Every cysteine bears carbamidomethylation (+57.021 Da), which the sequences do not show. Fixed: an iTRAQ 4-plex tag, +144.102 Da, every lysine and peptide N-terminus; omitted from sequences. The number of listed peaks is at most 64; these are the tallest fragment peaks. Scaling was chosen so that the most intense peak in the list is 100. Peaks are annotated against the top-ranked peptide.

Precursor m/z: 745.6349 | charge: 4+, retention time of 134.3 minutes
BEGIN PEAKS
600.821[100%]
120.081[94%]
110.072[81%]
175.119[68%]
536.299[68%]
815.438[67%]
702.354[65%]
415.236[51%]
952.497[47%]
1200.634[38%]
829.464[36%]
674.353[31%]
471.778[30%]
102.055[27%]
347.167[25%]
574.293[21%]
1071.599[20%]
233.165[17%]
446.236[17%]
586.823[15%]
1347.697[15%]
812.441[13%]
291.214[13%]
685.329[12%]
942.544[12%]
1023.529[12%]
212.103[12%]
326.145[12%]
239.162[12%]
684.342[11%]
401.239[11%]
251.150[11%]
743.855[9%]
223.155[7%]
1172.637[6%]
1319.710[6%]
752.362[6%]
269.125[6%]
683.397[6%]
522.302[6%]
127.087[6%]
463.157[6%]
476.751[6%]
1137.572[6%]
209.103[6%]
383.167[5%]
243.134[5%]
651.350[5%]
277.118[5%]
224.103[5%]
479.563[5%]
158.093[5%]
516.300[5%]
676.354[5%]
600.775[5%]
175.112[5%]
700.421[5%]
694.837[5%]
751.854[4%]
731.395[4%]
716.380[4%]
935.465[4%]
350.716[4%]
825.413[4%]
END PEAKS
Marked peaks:
600.821	b9++
120.081	immonium F
110.072	immonium H
175.119	y1
536.299	b8++
815.438	y7
702.354	y6
415.236	b6++
952.497	y8
1200.634	b9
829.464	b6
674.353	b10++
471.778	b7++
102.055	immonium E
347.167	y3
574.293	y5
1071.599	b8
446.236	y4
1347.697	b10
812.441	b6-NH3
685.329	y6-NH3
942.544	b7
1023.529	y9
212.103	internal PN
326.145	internal PNN
684.342	y6-H2O
251.150	internal HI
223.155	internal HI-CO
1172.637	a9
1319.710	a10
752.362	y14-NH3++ iso1
269.125	internal NGP
683.397	b5-NH3
476.751	y8++
1137.572	y10
209.103	internal AH
383.167	internal NGPN
243.134	internal EL
277.118	internal EF
158.093	y1-NH3
516.300	b3
700.421	b5
694.837	y13-NH3++
751.854	y14-NH3++
935.465	y8-NH3
350.716	b5++
Matches:
* TNRLAELEEFINGPNNAHIQQVGDR (prob. 0.99)
Elemental formula: C124[13C]3H203N40[15N]O42
Explained intensity: 89%
Backbone bonds with an ion: 16 of 24
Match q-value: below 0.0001
Residues whose order the peaks leave open: T1-R3, L4-A5, I11-N15, G23-D24

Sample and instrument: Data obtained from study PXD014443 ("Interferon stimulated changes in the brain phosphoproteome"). This sample is of Mus musculus origin. The sample: material: primary astrocytes; extract: singly phosphorylated peptides; fraction: 2. Cleaved with trypsin. The instrument in this experiment was Q Exactive.